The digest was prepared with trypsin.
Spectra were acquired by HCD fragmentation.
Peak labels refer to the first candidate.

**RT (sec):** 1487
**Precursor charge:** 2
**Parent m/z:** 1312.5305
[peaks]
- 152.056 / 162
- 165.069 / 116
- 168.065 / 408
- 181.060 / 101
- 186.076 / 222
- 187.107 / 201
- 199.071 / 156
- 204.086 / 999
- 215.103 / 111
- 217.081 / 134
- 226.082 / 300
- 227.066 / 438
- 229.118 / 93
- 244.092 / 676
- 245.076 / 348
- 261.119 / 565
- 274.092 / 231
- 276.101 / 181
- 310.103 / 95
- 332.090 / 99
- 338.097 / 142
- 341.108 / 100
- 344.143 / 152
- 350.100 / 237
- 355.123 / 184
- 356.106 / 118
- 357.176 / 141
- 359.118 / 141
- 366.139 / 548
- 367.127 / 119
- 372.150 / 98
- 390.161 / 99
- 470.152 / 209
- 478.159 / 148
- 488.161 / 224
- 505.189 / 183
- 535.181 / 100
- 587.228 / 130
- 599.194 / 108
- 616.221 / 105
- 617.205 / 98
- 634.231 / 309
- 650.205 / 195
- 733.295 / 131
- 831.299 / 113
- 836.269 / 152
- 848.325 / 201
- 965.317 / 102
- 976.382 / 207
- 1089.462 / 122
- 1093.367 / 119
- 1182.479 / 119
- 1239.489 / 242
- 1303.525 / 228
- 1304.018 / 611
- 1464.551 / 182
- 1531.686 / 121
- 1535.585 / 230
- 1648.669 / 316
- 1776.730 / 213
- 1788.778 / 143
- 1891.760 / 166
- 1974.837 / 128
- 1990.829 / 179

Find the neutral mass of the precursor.
2623.046 Da, where the mass equals 2 times (m/z − 1.00728).

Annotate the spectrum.
* 261.119 = y2+
* 390.161 = y3+
* 505.189 = y4+
* 634.231 = y5+
* 733.295 = y6+
* 848.325 = y7+
* 976.382 = y8+
* 1089.462 = y9+
* 1531.686 = y13+
* 1788.778 = y15+
* 1974.837 = y17+
* 350.100 = b3+
* 478.159 = b4+
* 535.181 = b5+
* 650.205 = b6+
* 836.269 = b8+
* 965.317 = b9+
* 1093.367 = b10+
* 1464.551 = b13+
* 1535.585 = b14+
* 1648.669 = b15+
* 1776.730 = b16+
* 1891.760 = b17+
* 1990.829 = b18+
* 1182.479 = b21++
* 1239.489 = b22++
* 244.092 = y2-NH3+
* 372.150 = y3-H2O+
* 488.161 = y4-NH3+
* 616.221 = y5-H2O+
* 617.205 = y5-NH3+
* 831.299 = y7-NH3+
* 332.090 = b3-H2O+
* 1303.525 = precursor-H2O++
* 1304.018 = precursor-NH3++
* 187.107 = internal DV-CO
* 215.103 = internal DV
* 217.081 = internal ED-CO
* 227.066 = internal ED-H2O
* 229.118 = internal VE
* 245.076 = internal ED
* 276.101 = internal M(ox)Q
* 341.108 = internal DEN-H2O
* 344.143 = internal DVE
* 357.176 = internal LQD
* 359.118 = internal DEN

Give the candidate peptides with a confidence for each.
SDM(ox)QGDGEEQNKEALQDVEDENQ, 0.99

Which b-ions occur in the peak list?
b3, b4, b5, b6, b8, b9, b10, b13, b14, b15, b16, b17, b18, b21 and b22.